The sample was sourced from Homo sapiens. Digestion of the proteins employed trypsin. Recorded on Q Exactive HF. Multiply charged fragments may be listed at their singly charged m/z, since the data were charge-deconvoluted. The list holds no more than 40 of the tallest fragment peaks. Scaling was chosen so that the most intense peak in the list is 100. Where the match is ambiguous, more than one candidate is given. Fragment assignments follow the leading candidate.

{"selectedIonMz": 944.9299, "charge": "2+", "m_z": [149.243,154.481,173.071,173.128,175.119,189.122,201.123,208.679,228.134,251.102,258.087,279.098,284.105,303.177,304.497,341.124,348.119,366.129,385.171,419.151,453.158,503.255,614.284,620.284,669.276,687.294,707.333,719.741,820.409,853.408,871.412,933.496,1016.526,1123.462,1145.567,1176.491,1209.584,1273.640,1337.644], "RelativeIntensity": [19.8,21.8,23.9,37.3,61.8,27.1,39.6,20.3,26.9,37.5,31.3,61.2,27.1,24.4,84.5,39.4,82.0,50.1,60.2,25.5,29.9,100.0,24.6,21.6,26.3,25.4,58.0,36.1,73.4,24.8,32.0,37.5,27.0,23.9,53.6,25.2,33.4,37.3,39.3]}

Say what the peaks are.
- 175.119: y1 +R
- 707.333: y7
- 820.409: y8 +L
- 933.496: y9 +I
- 1209.584: y11 +EM[Oxidation]
- 1337.644: y12 +Q
- 251.102: b2 +YS
- 453.158: b4 +SD
- 1273.640: y12-CH4SO
- 503.255: internal-EM[Oxidation]IL

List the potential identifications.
{"YSSDVQEM[Oxidation]ILSSATADR": 0.98}

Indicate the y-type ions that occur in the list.
y1, y7, y8, y9, y11 and y12.

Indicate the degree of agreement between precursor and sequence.
Since the calculated m/z is 944.9333, the error works out to -3.6 ppm.

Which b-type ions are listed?
b2 and b4.